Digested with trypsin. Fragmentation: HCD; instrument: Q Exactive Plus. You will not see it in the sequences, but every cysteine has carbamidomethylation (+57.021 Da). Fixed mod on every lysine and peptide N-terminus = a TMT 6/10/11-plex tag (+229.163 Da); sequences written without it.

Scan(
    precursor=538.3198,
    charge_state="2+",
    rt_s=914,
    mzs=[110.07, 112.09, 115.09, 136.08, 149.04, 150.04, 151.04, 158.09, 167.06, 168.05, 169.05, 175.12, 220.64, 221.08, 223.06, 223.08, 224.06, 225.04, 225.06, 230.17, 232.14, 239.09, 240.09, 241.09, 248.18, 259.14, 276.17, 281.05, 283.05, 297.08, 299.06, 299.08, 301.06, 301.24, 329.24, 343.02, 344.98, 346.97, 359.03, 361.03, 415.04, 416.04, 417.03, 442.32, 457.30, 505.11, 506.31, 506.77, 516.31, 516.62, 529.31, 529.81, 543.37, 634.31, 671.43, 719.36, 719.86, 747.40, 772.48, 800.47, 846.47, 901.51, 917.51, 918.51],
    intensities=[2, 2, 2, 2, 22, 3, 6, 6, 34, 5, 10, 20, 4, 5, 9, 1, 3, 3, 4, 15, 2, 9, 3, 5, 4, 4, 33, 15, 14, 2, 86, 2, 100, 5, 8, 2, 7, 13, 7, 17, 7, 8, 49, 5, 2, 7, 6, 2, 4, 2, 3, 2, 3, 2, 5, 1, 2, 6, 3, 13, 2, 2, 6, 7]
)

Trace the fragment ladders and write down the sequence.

The precursor, m/z 538.3198 with charge state 2+, has neutral mass 1074.625 Da.

Beginning at water plus a proton (19.018), read the y ions from the C-terminus:
y1 175.12: +156.10 = R
y2 276.17: +101.05 = T
y 634.31: +358.14 = an unresolved gap
y 747.40: +113.09 = L/I
MH+ exceeds the last y ion by 328.23, corresponding to V with the terminal +229.16

b series, N-terminal residue first, counted from a proton (1.007):
b1 329.24: +328.23 = V with the terminal +229.16
b2 442.32: +113.08 = L/I
b3 543.37: +101.05 = T
b4 671.43: +128.06 = Q
b5 800.47: +129.04 = E
b6 901.51: +101.04 = T
Gap between the last b ion and the whole peptide (MH+, less water): 156.11 = R

The peptide comes out as VITQETR, calculated mass 1074.624 Da. Telling L from I takes more than these masses.

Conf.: 0.99
Explained peaks: 175.12 [y1] | 276.17 [y2] | 634.31 [y5] | 747.40 [y6] | 329.24 [b1] | 442.32 [b2] | 543.37 [b3] | 671.43 [b4] | 800.47 [b5] | 901.51 [b6] | 158.09 [y1-NH3] | 259.14 [y2-NH3] | 301.24 [a1] | 772.48 [a5] | 529.31 [parent-H2O++] | 529.81 [parent-NH3++] | 112.09 [immonium R-NH3] | 230.17 [tag ion]